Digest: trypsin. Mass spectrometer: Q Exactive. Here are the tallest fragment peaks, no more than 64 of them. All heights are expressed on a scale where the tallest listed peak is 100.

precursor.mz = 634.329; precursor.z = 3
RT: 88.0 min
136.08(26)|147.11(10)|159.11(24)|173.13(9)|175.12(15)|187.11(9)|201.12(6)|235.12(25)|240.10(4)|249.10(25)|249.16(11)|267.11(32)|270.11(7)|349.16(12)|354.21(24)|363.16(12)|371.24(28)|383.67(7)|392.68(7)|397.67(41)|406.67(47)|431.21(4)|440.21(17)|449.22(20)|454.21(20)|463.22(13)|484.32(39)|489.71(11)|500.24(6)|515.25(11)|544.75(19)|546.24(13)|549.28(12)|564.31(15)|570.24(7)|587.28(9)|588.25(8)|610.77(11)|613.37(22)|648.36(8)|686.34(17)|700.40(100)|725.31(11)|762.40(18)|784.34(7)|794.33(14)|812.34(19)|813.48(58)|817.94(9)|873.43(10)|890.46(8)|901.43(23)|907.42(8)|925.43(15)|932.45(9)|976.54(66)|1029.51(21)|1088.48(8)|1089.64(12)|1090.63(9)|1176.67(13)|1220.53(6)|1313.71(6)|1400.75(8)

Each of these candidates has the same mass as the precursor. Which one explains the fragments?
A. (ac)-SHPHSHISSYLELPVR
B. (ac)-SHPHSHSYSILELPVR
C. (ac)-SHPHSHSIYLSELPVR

C

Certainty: very strong, 99%
Peak assignments:
175.12 y1
371.24 y3
484.32 y4
613.37 y5
700.40 y6
813.48 y7
976.54 y8
1176.67 y10
1313.71 y11
1400.75 y12
817.94 y14²⁺
267.11 b2
588.25 b5
725.31 b6
363.16 b6²⁺
812.34 b7
406.67 b7²⁺
925.43 b8
463.22 b8²⁺
1088.48 b9
544.75 b9²⁺
354.21 y3-NH3
648.36 y11-H2O²⁺
249.10 b2-H2O
570.24 b5-H2O
794.33 b7-H2O
397.67 b7-H2O²⁺
907.42 b8-H2O
454.21 b8-H2O²⁺
784.34 a7
173.13 int SI-CO
201.12 int SI
235.12 int HP
546.24 int PHSHS
136.08 imm Y